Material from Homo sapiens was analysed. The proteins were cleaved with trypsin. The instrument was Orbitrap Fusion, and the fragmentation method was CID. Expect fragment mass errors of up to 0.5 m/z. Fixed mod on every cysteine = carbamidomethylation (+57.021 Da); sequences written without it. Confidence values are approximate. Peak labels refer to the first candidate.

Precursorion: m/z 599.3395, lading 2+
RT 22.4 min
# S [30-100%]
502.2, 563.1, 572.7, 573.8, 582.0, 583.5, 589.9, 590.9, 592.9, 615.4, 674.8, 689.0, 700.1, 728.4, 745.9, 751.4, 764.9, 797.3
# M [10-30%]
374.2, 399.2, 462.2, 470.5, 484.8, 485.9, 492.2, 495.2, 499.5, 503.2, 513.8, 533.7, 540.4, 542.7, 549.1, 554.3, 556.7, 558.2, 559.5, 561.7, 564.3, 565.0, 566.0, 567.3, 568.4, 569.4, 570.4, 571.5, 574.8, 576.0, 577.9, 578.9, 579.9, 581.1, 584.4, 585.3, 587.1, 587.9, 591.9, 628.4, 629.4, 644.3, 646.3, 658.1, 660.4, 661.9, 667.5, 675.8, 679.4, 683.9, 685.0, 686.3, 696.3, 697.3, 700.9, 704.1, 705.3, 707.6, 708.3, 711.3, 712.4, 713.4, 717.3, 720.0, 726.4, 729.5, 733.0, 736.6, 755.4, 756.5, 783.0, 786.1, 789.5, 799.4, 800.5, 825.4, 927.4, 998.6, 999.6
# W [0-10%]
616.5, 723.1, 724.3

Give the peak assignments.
{"y3+": 374.2, "y4+": 502.2, "y5+": 615.4, "y6+": 728.4, "y8+": 927.4, "y9+": 998.6, "b4+": 399.2, "b6+": 583.5, "b7+": 696.3, "y4+ 13C": 503.2, "y5+ 13C": 616.5, "b7+ 13C": 697.3, "y6+ 13C": 729.5}

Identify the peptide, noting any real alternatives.
AQAQAILQQAR, probability 0.99

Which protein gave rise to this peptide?
Collagen alpha-1(XI) chain (COL11A1, P12107), residues 514 to 524; it is shared, with other genes numbering 1.

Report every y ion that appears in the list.
y3, y4, y5, y6, y8 and y9.

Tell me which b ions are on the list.
b4, b6 and b7.

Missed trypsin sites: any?
It has none.